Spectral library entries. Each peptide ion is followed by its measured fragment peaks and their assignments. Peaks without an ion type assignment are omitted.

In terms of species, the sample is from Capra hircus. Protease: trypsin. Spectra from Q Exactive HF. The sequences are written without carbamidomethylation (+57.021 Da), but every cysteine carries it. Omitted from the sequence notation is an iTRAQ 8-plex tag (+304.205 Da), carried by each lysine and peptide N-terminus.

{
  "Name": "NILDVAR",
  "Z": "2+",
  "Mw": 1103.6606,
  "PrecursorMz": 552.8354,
  "ms2": [[112.086,12,"immonium R-NH3"],[158.093,21,"y1-NH3"],[175.119,100,"y1"],[229.131,22,"y2-NH3"],[246.157,11,"y2"],[328.196,6,"y3-NH3"],[342.204,7,"int. ILD"],[345.225,75,"y3"],[419.251,31,"b1"],[443.224,6,"y4-NH3"],[460.255,14,"y4"],[504.342,6,"a2"],[532.340,13,"b2"],[573.336,16,"y5"],[686.417,14,"y6"],[760.448,22,"b4"]]
}
Estimated confidence: high

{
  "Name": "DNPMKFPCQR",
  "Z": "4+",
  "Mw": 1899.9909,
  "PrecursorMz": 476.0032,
  "ms2": [[104.053,3,"immonium M"],[133.043,3,"immonium C(cam)"],[158.093,3,"y1-NH3"],[175.119,16,"y1"],[201.106,11,"int. PM-CO"],[229.100,4,"int. PM"],[258.091,9,"int. PC"],[280.634,11,"y4++"],[286.151,5,"y2-NH3"],[289.097,3,"int. CQ"],[303.177,5,"y2"],[386.150,4,"int. PCQ"],[420.237,46,"b1"],[446.181,5,"y3-NH3"],[463.209,12,"y3"],[506.285,12,"a2"],[516.267,4,"b2-H2O"],[517.253,11,"b2-NH3"],[534.280,100,"b2"],[543.235,12,"y4-NH3"],[552.380,4,"int. KF-CO"],[560.261,67,"y4"],[570.318,16,"y6++"],[580.378,3,"int. KF"],[597.838,4,"b5++"],[635.837,4,"y7++"],[690.306,4,"y5-NH3"],[707.330,23,"y5"],[762.376,3,"b4"]]
}
Estimated confidence: very high

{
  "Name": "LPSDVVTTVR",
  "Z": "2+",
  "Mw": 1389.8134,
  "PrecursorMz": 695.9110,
  "ms2": [[157.096,3,"int. PS-CO"],[158.093,3,"y1-NH3"],[175.119,23,"y1"],[185.092,3,"int. PS"],[201.124,3,"int. VT"],[257.161,4,"y2-NH3"],[274.187,3,"y2"],[282.108,3,"int. PSD-H2O"],[300.119,12,"int. PSD"],[358.212,2,"y3-NH3"],[375.234,4,"y3"],[390.298,12,"a1"],[399.187,16,"int. PSDV"],[418.293,44,"b1"],[459.257,3,"y4-NH3"],[476.283,4,"y4"],[498.256,9,"int. PSDVV"],[575.351,6,"y5"],[599.302,3,"int. PSDVVT"],[674.420,34,"y6"],[717.405,6,"b4"],[789.449,5,"y7"],[816.470,4,"b5"],[876.480,9,"y8"],[955.523,8,"y9-H2O"],[956.507,4,"y9-NH3"],[973.532,100,"y9"]]
}
Estimated confidence: very high

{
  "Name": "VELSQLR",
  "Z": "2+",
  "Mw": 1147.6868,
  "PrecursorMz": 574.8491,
  "ms2": [[101.071,20,"immonium Q"],[102.055,9,"immonium E"],[112.087,12,"immonium R-NH3"],[158.092,23,"y1-NH3"],[175.119,100,"y1"],[216.098,19,"int. SQ"],[271.176,19,"y2-NH3"],[288.202,13,"y2"],[311.172,10,"int. LSQ-H2O"],[329.183,12,"int. LSQ"],[376.289,7,"a1"],[399.236,8,"y3-NH3"],[404.277,44,"b1"],[416.261,9,"y3"],[486.268,12,"y4-NH3"],[503.292,29,"y4"],[533.319,43,"b2"],[616.378,52,"y5"],[646.406,17,"b3"],[715.427,12,"b4-H2O"],[727.413,12,"y6-H2O"],[733.437,9,"b4"],[745.421,58,"y6"],[861.493,8,"b5"]]
}
Estimated confidence: very high